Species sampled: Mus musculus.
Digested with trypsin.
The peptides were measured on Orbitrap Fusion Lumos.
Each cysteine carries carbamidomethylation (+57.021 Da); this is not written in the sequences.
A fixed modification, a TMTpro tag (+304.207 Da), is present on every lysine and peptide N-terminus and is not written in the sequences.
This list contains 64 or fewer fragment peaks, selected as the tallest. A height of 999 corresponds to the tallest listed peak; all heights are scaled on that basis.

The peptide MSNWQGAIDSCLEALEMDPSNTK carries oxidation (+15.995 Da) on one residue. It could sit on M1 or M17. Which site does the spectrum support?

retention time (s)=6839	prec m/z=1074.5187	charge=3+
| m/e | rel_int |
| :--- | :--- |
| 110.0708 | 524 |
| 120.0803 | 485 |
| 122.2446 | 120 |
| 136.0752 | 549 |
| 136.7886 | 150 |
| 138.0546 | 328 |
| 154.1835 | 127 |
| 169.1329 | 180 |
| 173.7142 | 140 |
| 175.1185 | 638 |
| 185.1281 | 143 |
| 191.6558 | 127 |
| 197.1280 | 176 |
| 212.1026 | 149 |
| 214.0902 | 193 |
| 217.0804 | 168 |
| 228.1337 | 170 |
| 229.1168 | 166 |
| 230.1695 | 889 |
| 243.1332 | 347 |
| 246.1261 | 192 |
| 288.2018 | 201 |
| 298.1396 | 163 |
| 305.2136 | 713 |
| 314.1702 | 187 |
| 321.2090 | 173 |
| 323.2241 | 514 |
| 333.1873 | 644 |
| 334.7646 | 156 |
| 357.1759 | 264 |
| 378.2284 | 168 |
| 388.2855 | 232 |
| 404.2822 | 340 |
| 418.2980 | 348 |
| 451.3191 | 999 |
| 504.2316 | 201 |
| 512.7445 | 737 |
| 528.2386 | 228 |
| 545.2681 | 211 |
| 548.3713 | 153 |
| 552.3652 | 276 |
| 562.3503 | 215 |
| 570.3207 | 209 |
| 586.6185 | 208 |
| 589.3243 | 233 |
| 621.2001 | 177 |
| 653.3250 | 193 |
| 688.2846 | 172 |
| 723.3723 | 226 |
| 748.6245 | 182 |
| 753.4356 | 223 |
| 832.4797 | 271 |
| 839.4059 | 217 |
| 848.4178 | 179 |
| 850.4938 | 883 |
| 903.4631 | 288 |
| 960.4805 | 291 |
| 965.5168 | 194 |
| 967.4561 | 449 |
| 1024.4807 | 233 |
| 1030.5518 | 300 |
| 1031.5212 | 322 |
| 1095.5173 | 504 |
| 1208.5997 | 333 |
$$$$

Fits M1, not M17: b5 at 967.4561, b6 at 1024.4807 and b8 at 1208.5997. With the modification at M1, the peptide reads M(ox)SNWQGAIDSCLEALEMDPSNTK.

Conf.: very strong
Peak annotations: y1 451.3191; y2 552.3652; y4 753.4356; y5 850.4938; y6 965.5168; b3 653.3250; b4 839.4059; b5 967.4561; b6 1024.4807; b7 1095.5173; b8 1208.5997; y5-18 832.4797; b3-64 589.3243; b5-64 903.4631; b6-64 960.4805; b7-64 1031.5212; internal-LEA 314.1702; internal-GAID 357.1759; intact tag 305.2136